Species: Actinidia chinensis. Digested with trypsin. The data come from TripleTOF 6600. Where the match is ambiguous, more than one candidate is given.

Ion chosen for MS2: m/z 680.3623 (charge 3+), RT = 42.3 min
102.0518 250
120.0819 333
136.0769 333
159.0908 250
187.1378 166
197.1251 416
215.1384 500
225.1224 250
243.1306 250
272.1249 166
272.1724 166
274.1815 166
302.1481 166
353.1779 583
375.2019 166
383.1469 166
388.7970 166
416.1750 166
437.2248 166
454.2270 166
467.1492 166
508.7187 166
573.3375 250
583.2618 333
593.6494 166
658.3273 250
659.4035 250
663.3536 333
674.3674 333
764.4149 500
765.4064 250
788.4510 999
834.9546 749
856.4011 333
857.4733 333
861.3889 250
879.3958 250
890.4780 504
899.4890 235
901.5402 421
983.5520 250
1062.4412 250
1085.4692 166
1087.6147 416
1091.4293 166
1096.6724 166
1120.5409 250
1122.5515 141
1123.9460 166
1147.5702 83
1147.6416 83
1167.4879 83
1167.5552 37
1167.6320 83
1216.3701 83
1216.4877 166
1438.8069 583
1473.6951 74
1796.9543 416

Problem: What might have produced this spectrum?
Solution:
  EIQTELTHWIEQSALLK (99%)

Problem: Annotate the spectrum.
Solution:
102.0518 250 unknown
120.0819 333 unknown
136.0769 333 unknown
159.0908 250 W immonium
187.1378 166 unknown
197.1251 416 unknown
215.1384 500 a2
225.1224 250 b2-H2O
243.1306 250 b2
272.1249 166 unknown
272.1724 166 unknown
274.1815 166 unknown
302.1481 166 unknown
353.1779 583 b3-H2O
375.2019 166 unknown
383.1469 166 unknown
388.7970 166 unknown
416.1750 166 internal-EQSA
437.2248 166 unknown
454.2270 166 b4-H2O
467.1492 166 unknown
508.7187 166 unknown
573.3375 250 unknown
583.2618 333 b5-H2O
593.6494 166 unknown
658.3273 250 unknown
659.4035 250 y6
663.3536 333 y11++
674.3674 333 p-H2O+++
764.4149 500 unknown
765.4064 250 unknown
788.4510 999 y7
834.9546 749 y14++
856.4011 333 unknown
857.4733 333 unknown
861.3889 250 unknown
879.3958 250 unknown
890.4780 504 y15-NH3++
899.4890 235 unknown
901.5402 421 y8
983.5520 250 unknown
1062.4412 250 unknown
1085.4692 166 unknown
1087.6147 416 y9
1091.4293 166 unknown
1096.6724 166 unknown
1120.5409 250 b9-H2O
1122.5515 141 unknown
1123.9460 166 unknown
1147.5702 83 unknown
1147.6416 83 unknown
1167.4879 83 unknown
1167.5552 37 unknown
1167.6320 83 unknown
1216.3701 83 unknown
1216.4877 166 unknown
1438.8069 583 y12
1473.6951 74 unknown
1796.9543 416 y15

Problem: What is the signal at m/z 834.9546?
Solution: m/z 834.9546 is identified as y14++, representing the last 14 residues (TELTHWIEQSALLK), charge 2+.

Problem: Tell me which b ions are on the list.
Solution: b2.